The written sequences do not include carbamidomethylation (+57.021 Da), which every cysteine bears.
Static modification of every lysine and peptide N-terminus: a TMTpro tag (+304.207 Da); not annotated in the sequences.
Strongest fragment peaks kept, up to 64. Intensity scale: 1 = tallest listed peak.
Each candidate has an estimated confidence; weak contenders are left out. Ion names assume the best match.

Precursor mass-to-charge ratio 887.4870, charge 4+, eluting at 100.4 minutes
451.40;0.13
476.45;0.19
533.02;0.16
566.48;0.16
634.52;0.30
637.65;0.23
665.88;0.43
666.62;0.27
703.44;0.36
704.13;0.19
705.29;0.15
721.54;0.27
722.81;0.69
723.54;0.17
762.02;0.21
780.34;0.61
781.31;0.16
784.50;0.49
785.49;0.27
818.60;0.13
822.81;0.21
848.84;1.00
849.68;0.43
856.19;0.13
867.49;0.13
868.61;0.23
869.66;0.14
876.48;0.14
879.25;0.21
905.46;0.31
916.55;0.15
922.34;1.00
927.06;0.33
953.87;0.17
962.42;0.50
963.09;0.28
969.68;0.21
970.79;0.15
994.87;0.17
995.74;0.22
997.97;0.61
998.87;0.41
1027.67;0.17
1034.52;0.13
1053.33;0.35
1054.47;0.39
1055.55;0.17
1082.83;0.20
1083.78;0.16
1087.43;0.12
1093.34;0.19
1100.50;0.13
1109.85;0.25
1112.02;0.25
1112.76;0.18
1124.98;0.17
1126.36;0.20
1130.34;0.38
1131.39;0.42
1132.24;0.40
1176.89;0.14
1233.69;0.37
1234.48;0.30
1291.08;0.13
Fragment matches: y8 784.50, y10²⁺ 637.65, y12²⁺ 722.81, y13²⁺ 780.34, y14²⁺ 848.84, y15²⁺ 905.46, y16²⁺ 962.42, y17²⁺ 997.97, y18²⁺ 1054.47, y19²⁺ 1112.02, y21³⁺ 822.81, b3 634.52, b4 721.54, b5 868.61, b6 969.68, b7 1082.83, y18³⁺ or b4-H2O 703.44, y8 isotope 785.49, b5 isotope 869.66, b6 isotope 970.79, b7 isotope 1083.78
Ranking:
- TEVSFTLNEDLANIHDIGGKPASVSAPR | very strong
PTMs: only the fixed ones
Intensity explained: 43%
Bonds covered: 15 of 27
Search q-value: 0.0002
From protein: General transcription factor IIF subunit 2 (GTF2F2, P13984)
Residues: 52-79
Precursor neutral mass: 3545.919 Da

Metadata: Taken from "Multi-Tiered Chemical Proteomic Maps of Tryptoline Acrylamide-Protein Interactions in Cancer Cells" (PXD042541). Source species: Homo sapiens. The sample: strain: Ramos; material: cells. The proteins had been digested by trypsin. Fragmentation used: CID. Fragments were measured at unit resolution, so match them within 0.5 m/z.